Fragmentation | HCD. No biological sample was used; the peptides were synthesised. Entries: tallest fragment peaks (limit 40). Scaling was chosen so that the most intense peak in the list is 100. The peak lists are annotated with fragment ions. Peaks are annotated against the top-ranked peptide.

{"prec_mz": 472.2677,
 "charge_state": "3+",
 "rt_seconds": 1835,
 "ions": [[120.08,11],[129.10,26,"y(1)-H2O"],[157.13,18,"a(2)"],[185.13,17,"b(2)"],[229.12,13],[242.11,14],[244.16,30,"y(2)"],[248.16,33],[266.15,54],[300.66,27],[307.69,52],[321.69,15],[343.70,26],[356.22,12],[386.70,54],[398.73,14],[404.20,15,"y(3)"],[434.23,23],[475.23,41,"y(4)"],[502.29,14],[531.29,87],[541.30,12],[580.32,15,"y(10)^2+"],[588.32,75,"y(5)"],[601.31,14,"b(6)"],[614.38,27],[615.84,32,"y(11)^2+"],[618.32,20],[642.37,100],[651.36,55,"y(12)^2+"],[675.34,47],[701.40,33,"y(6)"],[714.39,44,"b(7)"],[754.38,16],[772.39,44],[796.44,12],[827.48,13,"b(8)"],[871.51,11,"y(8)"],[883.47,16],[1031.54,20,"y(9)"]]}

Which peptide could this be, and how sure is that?
1. IAAKC[Carbamidomethyl]GLILAC[Carbamidomethyl]PK - secure